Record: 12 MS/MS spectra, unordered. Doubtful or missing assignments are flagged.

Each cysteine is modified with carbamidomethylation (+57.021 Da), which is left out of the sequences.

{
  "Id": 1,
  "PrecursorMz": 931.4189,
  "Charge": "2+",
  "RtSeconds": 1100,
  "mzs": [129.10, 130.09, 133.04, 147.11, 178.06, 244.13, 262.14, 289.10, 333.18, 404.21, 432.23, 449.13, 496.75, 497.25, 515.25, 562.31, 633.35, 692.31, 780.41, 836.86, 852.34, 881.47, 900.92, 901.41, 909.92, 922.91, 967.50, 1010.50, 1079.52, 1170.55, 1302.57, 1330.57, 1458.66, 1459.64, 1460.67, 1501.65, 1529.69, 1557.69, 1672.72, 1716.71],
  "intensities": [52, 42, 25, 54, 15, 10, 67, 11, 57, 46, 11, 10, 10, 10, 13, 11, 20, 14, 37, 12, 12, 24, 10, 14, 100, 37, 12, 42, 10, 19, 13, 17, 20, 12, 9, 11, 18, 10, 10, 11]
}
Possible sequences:
1) (+43.01)-RYKAAFTECCQAADK 90%
2) RYK(+43.01)AAFTECCQAADK 10%
Same sequence; the site is what is uncertain.
Mods: carbamylation on the N-terminus
Precursor mass error: -0.8 ppm
Species: Homo sapiens
Assigned peaks (top candidate): {"147.11": "y1", "262.14": "y2", "333.18": "y3", "404.21": "y4", "692.31": "y6", "852.34": "y7", "562.31": "b4", "633.35": "b5", "780.41": "b6", "881.47": "b7", "1010.50": "b8", "1170.55": "b9", "1330.57": "b10", "1529.69": "b12", "129.10": "y1-H2O", "130.09": "y1-NH3", "244.13": "y2-H2O", "515.25": "y5-NH3", "432.23": "b7-H2O++", "496.75": "b8-H2O++", "497.25": "b8-NH3++", "1302.57": "a10", "922.91": "p-NH3++", "289.10": "CQ internal", "449.13": "CCQ internal", "133.04": "C(cam) immonium"}

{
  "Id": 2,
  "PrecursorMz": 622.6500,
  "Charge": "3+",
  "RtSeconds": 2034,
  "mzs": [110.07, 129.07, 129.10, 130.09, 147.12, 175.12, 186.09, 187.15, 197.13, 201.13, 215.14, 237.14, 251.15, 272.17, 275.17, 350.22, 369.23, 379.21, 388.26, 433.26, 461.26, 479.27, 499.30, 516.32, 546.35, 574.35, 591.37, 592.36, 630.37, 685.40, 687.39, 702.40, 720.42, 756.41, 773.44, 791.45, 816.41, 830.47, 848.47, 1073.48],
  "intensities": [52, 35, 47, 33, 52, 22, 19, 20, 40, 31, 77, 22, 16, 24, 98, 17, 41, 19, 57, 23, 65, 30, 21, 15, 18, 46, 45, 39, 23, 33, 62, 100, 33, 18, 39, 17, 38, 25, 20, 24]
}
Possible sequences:
1) EIVHIQIGQCGNQIGAK with an M+1 precursor 55%
2) EIVHIQIGQ(+0.98)CGNQIGAK 30%
Deamidation and a 13C precursor both add about 1 Da.
Species: Homo sapiens
Assigned peaks (top candidate): {"147.12": "y1", "275.17": "y3", "388.26": "y4", "516.32": "y5", "630.37": "y6", "687.39": "y7", "479.27": "b4", "592.36": "b5", "720.42": "b6", "129.10": "y1-H2O", "130.09": "y1-NH3", "201.13": "y2-NH3", "499.30": "y5-NH3", "461.26": "b4-H2O", "574.35": "b5-H2O", "702.40": "b6-H2O", "215.14": "a2", "129.07": "GA internal", "186.09": "GQ internal", "237.14": "VH internal", "251.15": "HI internal", "350.22": "IVH internal", "379.21": "HIQ internal", "110.07": "H immonium"}

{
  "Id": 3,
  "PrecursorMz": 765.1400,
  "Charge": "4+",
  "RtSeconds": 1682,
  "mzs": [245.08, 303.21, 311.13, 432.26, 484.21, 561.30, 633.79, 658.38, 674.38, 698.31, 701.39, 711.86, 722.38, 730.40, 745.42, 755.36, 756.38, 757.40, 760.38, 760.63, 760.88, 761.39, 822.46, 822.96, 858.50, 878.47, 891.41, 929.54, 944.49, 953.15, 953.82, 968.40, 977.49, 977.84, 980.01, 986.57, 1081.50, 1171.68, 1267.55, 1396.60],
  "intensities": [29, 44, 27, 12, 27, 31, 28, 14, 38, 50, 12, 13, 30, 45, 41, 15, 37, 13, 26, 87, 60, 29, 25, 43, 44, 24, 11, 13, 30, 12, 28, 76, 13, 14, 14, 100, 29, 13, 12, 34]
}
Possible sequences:
1) QAQQERDELADEIANSSGKGALALEEKR with an M+1 precursor 85%
Mods: none
Species: Homo sapiens
Assigned peaks: {"303.21": "y2", "432.26": "y3", "561.30": "y4", "674.38": "y5", "745.42": "y6", "858.50": "y7", "929.54": "y8", "986.57": "y9", "1171.68": "y11", "730.40": "y14++", "822.46": "y16++", "944.49": "y18++", "980.01": "y19++", "953.15": "y26+++", "757.40": "y15-NH3++", "878.47": "y17-NH3++", "311.13": "b3-NH3", "968.40": "b8-NH3", "484.21": "b8-H2O++", "1267.55": "b11-NH3", "633.79": "b11-H2O++", "1396.60": "b12-NH3", "698.31": "b12-H2O++", "760.38": "p-H2O++++", "760.63": "p-NH3++++", "245.08": "DE internal", "822.96": "y16++ isotope"}

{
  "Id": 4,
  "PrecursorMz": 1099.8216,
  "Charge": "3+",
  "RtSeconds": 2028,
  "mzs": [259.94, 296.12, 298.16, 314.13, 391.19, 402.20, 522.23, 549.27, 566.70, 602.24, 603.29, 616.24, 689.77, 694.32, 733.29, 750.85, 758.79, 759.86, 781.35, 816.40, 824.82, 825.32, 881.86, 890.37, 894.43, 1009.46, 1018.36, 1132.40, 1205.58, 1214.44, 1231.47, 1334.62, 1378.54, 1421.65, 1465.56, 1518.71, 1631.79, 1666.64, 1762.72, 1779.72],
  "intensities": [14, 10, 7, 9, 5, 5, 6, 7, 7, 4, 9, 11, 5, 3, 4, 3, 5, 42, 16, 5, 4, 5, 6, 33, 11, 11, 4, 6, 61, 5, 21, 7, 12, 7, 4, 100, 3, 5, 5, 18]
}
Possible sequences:
1) N(+0.98)GEENKDDDNVFSSNLPSEPVDISTAMSER 60%
2) NGEEN(+0.98)KDDDNVFSSNLPSEPVDISTAMSER 35%
Same sequence; the site is what is uncertain.
Species: Homo sapiens
Assigned peaks (top candidate): {"391.19": "y3", "522.23": "y4", "694.32": "y6", "781.35": "y7", "894.43": "y8", "1009.46": "y9", "1205.58": "y11", "603.29": "y11++", "1334.62": "y12", "1421.65": "y13", "1518.71": "y14", "759.86": "y14++", "1631.79": "y15", "816.40": "y15++", "1018.36": "b9", "1132.40": "b10", "566.70": "b10++", "1231.47": "b11", "616.24": "b11++", "1378.54": "b12", "689.77": "b12++", "1465.56": "b13", "733.29": "b13++", "1666.64": "b15", "1779.72": "b16", "890.37": "b16++", "750.85": "y14-H2O++", "1214.44": "b11-NH3", "824.82": "b15-H2O++", "881.86": "b16-NH3++", "296.12": "PSE-H2O internal", "314.13": "PSE internal", "402.20": "SSNL internal", "825.32": "b15-H2O++ isotope"}

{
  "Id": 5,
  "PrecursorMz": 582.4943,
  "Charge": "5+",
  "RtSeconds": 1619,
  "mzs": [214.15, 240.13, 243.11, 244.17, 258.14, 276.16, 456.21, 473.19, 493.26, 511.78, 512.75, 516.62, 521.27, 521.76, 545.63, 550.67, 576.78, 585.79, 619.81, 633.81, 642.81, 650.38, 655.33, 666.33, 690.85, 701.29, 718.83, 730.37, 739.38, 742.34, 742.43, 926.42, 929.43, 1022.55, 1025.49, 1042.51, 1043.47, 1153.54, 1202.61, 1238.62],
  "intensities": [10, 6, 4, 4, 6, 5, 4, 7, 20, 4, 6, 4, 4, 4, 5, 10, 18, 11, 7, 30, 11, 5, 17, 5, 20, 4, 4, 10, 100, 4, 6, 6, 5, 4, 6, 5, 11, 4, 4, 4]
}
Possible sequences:
1) QISDVERDVQNFPAATDEKDKFVEK 90%
Mods: none
Precursor mass error: +3.5 ppm
Species: Homo sapiens
Assigned peaks: {"276.16": "y2", "650.38": "y5", "1022.55": "y8", "511.78": "y8++", "1238.62": "y10", "619.81": "y10++", "655.33": "y11++", "690.85": "y12++", "739.38": "y13++", "493.26": "y13+++", "1042.51": "b9", "521.76": "b9++", "585.79": "b10++", "642.81": "b11++", "258.14": "y2-H2O", "730.37": "y13-H2O++", "926.42": "b8-NH3", "1025.49": "b9-NH3", "512.75": "b9-H2O++", "1153.54": "b10-NH3", "576.78": "b10-H2O++", "633.81": "b11-H2O++", "214.15": "a2", "240.13": "PAA internal", "243.11": "QN internal", "456.21": "PAATD internal"}

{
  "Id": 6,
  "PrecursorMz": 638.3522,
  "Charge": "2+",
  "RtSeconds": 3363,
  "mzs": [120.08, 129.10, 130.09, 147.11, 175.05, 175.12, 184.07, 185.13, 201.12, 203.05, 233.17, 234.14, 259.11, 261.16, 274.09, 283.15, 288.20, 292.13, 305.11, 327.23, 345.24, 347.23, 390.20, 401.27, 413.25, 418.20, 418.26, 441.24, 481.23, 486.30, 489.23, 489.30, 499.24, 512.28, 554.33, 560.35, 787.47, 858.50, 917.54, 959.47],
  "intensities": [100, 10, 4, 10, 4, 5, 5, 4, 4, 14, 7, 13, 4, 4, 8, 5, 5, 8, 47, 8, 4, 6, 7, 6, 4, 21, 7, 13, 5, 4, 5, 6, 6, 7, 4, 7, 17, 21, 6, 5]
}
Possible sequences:
1) (+42.01)-DFLAGGIAAAISK 99%
Mods: acetylation on the N-terminus
Precursor mass error: +2.2 ppm
Species: Homo sapiens
Assigned peaks: {"147.11": "y1", "234.14": "y2", "347.23": "y3", "418.26": "y4", "489.30": "y5", "787.47": "y9", "858.50": "y10", "486.30": "y11++", "305.11": "b2", "418.20": "b3", "489.23": "b4", "129.10": "y1-H2O", "130.09": "y1-NH3", "390.20": "a3", "185.13": "LA internal", "201.12": "IS internal", "233.17": "FL-CO internal", "261.16": "FL internal", "120.08": "F immonium"}

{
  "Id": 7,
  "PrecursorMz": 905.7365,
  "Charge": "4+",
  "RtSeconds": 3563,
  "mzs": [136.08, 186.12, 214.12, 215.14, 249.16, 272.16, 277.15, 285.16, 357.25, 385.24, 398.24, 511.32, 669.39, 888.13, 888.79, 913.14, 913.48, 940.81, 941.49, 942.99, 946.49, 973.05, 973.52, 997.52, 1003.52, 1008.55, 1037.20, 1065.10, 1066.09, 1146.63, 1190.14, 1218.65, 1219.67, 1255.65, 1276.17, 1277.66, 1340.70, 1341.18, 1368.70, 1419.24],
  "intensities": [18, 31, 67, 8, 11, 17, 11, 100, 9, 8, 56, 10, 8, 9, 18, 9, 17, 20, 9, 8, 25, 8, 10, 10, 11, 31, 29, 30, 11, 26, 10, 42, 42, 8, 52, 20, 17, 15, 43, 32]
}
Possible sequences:
1) NVALITGITGQDGSYLAEFLLEKGYEVHGIVRR with an M+1 precursor 90%
Mods: none
Species: Homo sapiens
Assigned peaks: {"1008.55": "y17++", "1065.10": "y18++", "1146.63": "y19++", "1190.14": "y20++", "1218.65": "y21++", "1276.17": "y22++", "1368.70": "y24++", "1419.24": "y25++", "946.49": "y25+++", "214.12": "b2", "285.16": "b3", "398.24": "b4", "511.32": "b5", "669.39": "b7", "186.12": "a2", "215.14": "IT internal", "249.16": "YL-CO internal", "272.16": "ITG internal", "277.15": "YL internal", "385.24": "LITG internal", "136.08": "Y immonium"}

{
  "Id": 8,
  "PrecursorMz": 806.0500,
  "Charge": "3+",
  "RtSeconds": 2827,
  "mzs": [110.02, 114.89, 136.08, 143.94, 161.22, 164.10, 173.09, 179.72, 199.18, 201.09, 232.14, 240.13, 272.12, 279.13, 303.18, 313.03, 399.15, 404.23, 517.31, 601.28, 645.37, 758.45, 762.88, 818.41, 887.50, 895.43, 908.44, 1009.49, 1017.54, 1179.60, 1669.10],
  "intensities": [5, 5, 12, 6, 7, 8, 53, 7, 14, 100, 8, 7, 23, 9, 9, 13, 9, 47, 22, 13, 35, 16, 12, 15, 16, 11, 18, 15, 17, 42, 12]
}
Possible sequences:
1) AEAESWYQTK(+43.01)YEELQITAGR 50%
2) (+43.01)-AEAESWYQTKYEELQITAGR 45%
Same sequence; the site is what is uncertain.
Species: Homo sapiens
Assigned peaks (top candidate): {"232.14": "y2", "303.18": "y3", "404.23": "y4", "517.31": "y5", "645.37": "y6", "758.45": "y7", "887.50": "y8", "1179.60": "y10", "201.09": "b2", "272.12": "b3", "173.09": "a2", "136.08": "Y immonium"}

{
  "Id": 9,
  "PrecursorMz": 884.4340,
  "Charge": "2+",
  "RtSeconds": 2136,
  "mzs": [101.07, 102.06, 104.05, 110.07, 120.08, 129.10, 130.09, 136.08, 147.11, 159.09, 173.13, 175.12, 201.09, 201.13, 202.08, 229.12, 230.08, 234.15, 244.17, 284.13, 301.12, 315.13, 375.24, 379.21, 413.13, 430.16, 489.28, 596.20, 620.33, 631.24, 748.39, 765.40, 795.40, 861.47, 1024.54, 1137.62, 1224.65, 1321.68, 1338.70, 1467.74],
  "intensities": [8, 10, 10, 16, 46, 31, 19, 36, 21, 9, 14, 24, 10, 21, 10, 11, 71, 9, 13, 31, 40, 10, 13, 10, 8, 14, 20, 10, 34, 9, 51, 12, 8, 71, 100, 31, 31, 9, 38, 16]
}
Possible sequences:
1) DNAKNSLYLQMNSLR with an M+1 precursor 90%
Mods: none
Assigned peaks: {"175.12": "y1", "375.24": "y3", "489.28": "y4", "620.33": "y5", "748.39": "y6", "861.47": "y7", "1024.54": "y8", "1137.62": "y9", "1224.65": "y10", "1338.70": "y11", "230.08": "b2", "301.12": "b3", "1321.68": "y11-NH3", "202.08": "a2", "173.13": "SL-CO internal", "201.13": "SL internal", "101.07": "Q immonium", "104.05": "M immonium", "136.08": "Y immonium"}

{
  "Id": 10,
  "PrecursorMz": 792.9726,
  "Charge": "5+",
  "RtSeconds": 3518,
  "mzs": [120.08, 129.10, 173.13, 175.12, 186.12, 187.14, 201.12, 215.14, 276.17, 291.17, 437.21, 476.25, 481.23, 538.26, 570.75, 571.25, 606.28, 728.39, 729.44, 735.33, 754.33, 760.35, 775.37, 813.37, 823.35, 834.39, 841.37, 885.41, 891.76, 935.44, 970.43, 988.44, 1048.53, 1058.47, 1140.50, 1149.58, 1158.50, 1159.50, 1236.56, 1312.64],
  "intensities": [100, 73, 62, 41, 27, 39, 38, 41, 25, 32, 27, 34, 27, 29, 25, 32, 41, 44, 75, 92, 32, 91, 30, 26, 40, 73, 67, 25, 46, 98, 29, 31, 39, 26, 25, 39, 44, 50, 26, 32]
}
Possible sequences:
1) ADIHTTDSFSTLTVENCNRNDAGKYTLTVENNSGSK with an M+1 precursor 50%
2) ADIHTTDSFSTLTVEN(+0.98)CNRNDAGKYTLTVENNSGSK 15%
3) ADIHTTDSFSTLTVENCNRN(+0.98)DAGKYTLTVENNSGSK 15%
4) ADIHTTDSFSTLTVENCN(+0.98)RNDAGKYTLTVENNSGSK 10%
Species: Homo sapiens
Assigned peaks (top candidate): {"291.17": "y3", "606.28": "y6", "735.33": "y7", "834.39": "y8", "935.44": "y9", "1048.53": "y10", "1149.58": "y11", "1312.64": "y12", "437.21": "b4", "538.26": "b5", "754.33": "b7", "841.37": "b8", "988.44": "b9", "129.10": "y1-H2O", "823.35": "b8-H2O", "970.43": "b9-H2O", "1158.50": "b11-H2O", "813.37": "a8", "173.13": "TV-CO internal", "186.12": "GK internal", "187.14": "TL-CO internal", "201.12": "TV internal", "215.14": "TL internal", "120.08": "F immonium", "1159.50": "b11-H2O isotope"}

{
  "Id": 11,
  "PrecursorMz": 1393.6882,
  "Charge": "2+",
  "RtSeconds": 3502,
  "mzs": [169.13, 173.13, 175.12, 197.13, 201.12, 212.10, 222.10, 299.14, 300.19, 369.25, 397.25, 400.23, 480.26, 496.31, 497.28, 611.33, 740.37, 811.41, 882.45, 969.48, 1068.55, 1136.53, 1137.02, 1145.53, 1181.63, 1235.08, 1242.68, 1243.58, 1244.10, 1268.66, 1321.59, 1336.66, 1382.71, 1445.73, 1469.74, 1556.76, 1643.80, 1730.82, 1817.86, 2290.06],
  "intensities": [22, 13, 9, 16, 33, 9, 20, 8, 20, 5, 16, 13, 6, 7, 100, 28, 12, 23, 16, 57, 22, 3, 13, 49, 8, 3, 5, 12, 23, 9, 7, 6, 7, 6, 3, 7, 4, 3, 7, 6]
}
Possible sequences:
1) SLVPVPNSSSSSSSSNSLVSAAENPPQR with an M+1 precursor 90%
Mods: none
Assigned peaks: {"175.12": "y1", "400.23": "y3", "497.28": "y4", "611.33": "y5", "740.37": "y6", "811.41": "y7", "882.45": "y8", "969.48": "y9", "1068.55": "y10", "1181.63": "y11", "1268.66": "y12", "1382.71": "y13", "1469.74": "y14", "1556.76": "y15", "1643.80": "y16", "1730.82": "y17", "1817.86": "y18", "2290.06": "y23", "1145.53": "y23++", "1243.58": "y25++", "201.12": "b2", "300.19": "b3", "397.25": "b4", "496.31": "b5", "480.26": "y4-NH3", "1136.53": "y23-H2O++", "1137.02": "y23-NH3++", "1235.08": "y25-NH3++", "173.13": "a2", "369.25": "a4", "169.13": "VP-CO internal", "197.13": "VP internal", "212.10": "PN internal", "299.14": "PNS internal", "1244.10": "y25++ isotope"}

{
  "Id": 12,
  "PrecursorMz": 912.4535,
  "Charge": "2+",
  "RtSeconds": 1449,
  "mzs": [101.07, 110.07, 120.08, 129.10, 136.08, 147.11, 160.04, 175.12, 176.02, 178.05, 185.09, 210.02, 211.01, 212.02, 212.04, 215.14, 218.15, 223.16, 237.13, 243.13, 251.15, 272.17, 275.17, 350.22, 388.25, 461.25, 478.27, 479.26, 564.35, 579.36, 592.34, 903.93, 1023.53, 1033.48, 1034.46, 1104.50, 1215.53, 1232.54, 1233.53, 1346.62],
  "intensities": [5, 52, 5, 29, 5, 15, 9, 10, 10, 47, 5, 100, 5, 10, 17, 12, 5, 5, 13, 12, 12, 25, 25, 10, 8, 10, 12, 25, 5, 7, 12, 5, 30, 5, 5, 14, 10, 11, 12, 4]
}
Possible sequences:
1) EIVHLQAGQCGNQ(+0.98)IGAK 25%
2) EIVHIQAGQCGNQ(+0.98)IGAK 25%
3) EIVHLQAGQ(+0.98)CGNQIGAK 25%
4) EIVHLQAGQCGN(+0.98)QIGAK 25%
Assigned peaks (top candidate): {"147.11": "y1", "218.15": "y2", "275.17": "y3", "388.25": "y4", "1033.48": "y10", "1104.50": "y11", "243.13": "b2", "479.26": "b4", "592.34": "b5", "129.10": "y1-H2O", "1215.53": "y12-NH3", "461.25": "b4-H2O", "215.14": "a2", "564.35": "a5", "903.93": "p-NH3++", "350.22": "IVH internal", "478.27": "VHLQ internal", "101.07": "Q immonium", "110.07": "H immonium"}

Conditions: This sample is of Homo sapiens origin. Digestion was done with trypsin. Fragmented by HCD.